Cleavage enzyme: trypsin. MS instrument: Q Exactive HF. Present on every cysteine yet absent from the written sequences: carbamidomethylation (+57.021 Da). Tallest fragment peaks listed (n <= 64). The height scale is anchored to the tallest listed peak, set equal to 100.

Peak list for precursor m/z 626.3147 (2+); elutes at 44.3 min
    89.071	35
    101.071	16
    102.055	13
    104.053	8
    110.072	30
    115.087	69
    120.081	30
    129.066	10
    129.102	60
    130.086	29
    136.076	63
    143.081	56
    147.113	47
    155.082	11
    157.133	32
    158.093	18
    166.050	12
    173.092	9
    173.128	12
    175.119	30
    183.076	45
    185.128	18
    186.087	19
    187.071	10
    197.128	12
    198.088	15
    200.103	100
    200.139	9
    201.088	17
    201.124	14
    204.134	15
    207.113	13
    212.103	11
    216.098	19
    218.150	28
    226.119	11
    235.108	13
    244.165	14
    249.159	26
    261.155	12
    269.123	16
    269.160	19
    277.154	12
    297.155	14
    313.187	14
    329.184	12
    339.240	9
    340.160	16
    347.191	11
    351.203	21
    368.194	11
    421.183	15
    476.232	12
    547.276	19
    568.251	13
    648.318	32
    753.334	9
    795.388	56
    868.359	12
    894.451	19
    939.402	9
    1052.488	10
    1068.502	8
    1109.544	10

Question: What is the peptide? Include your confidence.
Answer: AAGGTVFTAEEAK [0.99]

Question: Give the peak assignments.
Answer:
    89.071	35 [?]
    101.071	16 [AG-CO internal]
    102.055	13 [Imm-E]
    104.053	8 [?]
    110.072	30 [?]
    115.087	69 [a2]
    120.081	30 [Imm-F]
    129.066	10 [AG internal]
    129.102	60 [y1-H2O]
    130.086	29 [y1-NH3]
    136.076	63 [?]
    143.081	56 [b2]
    147.113	47 [y1]
    155.082	11 [TA-H2O internal]
    157.133	32 [?]
    158.093	18 [?]
    166.050	12 [?]
    173.092	9 [TA internal]
    173.128	12 [?]
    175.119	30 [?]
    183.076	45 [AE-H2O internal]
    185.128	18 [?]
    186.087	19 [AGG internal]
    187.071	10 [?]
    197.128	12 [?]
    198.088	15 [GGT-H2O internal]
    200.103	100 [b3]
    200.139	9 [y2-H2O]
    201.088	17 [AE internal]
    201.124	14 [y2-NH3]
    204.134	15 [?]
    207.113	13 [?]
    212.103	11 [?]
    216.098	19 [GGT internal]
    218.150	28 [y2]
    226.119	11 [?]
    235.108	13 [?]
    244.165	14 [?]
    249.159	26 [?]
    261.155	12 [?]
    269.123	16 [?]
    269.160	19 [?]
    277.154	12 [?]
    297.155	14 [?]
    313.187	14 [?]
    329.184	12 [y3-H2O]
    339.240	9 [?]
    340.160	16 [b5-H2O]
    347.191	11 [y3]
    351.203	21 [?]
    368.194	11 [?]
    421.183	15 [?]
    476.232	12 [y4]
    547.276	19 [y5]
    568.251	13 [?]
    648.318	32 [y6]
    753.334	9 [?]
    795.388	56 [y7]
    868.359	12 [?]
    894.451	19 [y8]
    939.402	9 [?]
    1052.488	10 [?]
    1068.502	8 [?]
    1109.544	10 [y11]

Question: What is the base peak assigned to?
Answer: You are looking at b3 at m/z 200.103, which corresponds to the first 3 residues (AAG), charge 1+.

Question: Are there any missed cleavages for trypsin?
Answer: Missed cleavages: none.

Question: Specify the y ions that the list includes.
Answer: y1, y2, y3, y4, y5, y6, y7, y8 and y11.